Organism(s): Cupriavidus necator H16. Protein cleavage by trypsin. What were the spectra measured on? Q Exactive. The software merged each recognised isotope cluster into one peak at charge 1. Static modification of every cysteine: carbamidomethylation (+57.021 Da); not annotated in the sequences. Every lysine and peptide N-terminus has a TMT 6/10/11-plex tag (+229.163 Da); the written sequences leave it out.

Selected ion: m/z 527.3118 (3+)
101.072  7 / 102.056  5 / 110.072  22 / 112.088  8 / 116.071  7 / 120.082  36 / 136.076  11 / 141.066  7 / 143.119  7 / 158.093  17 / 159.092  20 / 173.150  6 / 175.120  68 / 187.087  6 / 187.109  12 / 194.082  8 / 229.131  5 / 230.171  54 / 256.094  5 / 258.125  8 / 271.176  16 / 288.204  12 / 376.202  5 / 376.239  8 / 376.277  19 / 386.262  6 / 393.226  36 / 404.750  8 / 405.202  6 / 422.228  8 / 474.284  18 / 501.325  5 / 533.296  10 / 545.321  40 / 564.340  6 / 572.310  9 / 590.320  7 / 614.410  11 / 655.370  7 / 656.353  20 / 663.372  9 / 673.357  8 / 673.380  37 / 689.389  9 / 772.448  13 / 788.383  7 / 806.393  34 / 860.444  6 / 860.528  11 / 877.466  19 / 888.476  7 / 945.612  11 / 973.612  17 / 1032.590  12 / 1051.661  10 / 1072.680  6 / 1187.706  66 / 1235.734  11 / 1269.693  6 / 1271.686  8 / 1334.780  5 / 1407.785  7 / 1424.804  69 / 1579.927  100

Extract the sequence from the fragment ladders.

Charge 3+ and m/z 527.3118 put the neutral mass of the precursor at 1578.914 Da.

y series, reading in from the C-terminus, initial value water plus a proton (19.018):
y1 175.120: +156.102 = R
y3 393.226: +218.106 = perhaps A + F (order unknown)
y ion 1235.734: +842.508 = residues not identified by this step
Gap from the last y ion to MH+: 344.19 = D with the terminal +229.16

Start at 1.007 (a proton) and follow the b series from the N-terminus:
b ion 860.528: +859.521 = residues not identified by this step
b ion 973.612: +113.084 = L/I
b ion 1072.680: +99.068 = V
b ion 1187.706: +115.026 = D
b ion 1334.780: +147.074 = F
(MH+ - H2O) less the final b ion: 227.13 = perhaps A + R, or L/I + N, or Q + V (order unknown)

Given the precursor mass, the b ion at 860.528 and the y ion at 1235.734 break bonds that are 515.33 apart: residues not identified by this step
Given the precursor mass, the b ion at 1334.780 and the y ion at 175.120 break bonds that are 71.03 apart: A

Combined: D{515.33}LVDFAR. These steps give only the mass of each gap. L = Leu or Ile.

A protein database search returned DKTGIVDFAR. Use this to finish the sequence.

- K[TMT6plex]TG: calculated 515.327, observed 515.33
Whole peptide: calculated 1578.914 Da, measured 1578.914.

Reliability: 99%
Peak labels: p = 1579.93 | y1 = 175.12 | b7 = 1187.71 | cleaved tag = 230.17 | y3 = 393.23 | imm. F = 120.08 | y1-NH3 = 158.09 | b5 = 973.61 | y9 = 1235.73 | b4 = 860.53 | a5 = 945.61 | imm. R-NH3 = 112.09 | b6 = 1072.68 | y3-NH3 = 376.20 | b8 = 1334.78 | y2-NH3 = 229.13